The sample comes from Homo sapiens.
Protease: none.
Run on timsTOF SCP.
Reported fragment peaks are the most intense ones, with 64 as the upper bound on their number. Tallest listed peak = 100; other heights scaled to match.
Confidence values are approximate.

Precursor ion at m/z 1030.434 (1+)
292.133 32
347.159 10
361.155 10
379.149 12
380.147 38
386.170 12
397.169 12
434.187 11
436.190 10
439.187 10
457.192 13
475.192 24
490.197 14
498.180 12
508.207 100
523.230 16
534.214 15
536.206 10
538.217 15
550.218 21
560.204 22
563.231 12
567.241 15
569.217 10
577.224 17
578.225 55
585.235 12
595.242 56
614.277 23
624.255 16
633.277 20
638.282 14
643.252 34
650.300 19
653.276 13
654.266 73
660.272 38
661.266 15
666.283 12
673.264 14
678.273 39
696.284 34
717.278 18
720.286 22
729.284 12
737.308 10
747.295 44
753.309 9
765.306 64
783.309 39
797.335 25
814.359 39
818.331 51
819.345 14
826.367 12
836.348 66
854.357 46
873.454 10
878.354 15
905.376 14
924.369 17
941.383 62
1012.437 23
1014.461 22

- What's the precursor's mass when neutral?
  The expression (m/z − 1.00728) × 1 evaluates to 1029.427 Da.

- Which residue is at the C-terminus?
  Alanine (A).

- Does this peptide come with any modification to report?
  Nope.

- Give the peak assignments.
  [(523.230, "y6"), (814.359, "y8 +YQ"), (380.147, "b3 +SEY"), (508.207, "b4 +Q"), (595.242, "b5 +S"), (696.284, "b6 +T"), (783.309, "b7 +S"), (854.357, "b8 +A"), (941.383, "b9 +S"), (633.277, "y7-H2O"), (797.335, "y8-NH3"), (577.224, "b5-H2O"), (578.225, "b5-NH3"), (678.273, "b6-H2O"), (765.306, "b7-H2O"), (836.348, "b8-H2O"), (924.369, "b9-NH3"), (567.241, "a5"), (826.367, "a8"), (1012.437, "precursor-H2O"), (292.133, "int YQ"), (347.159, "int STSA")]

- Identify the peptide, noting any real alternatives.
  SEYQSTSASA, probability 0.99

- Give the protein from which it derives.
  E3 ubiquitin-protein ligase MARCHF7 (MARCHF7, Q9H992), residues 48 to 57.

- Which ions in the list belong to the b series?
  b3, b4, b5, b6, b7, b8 and b9.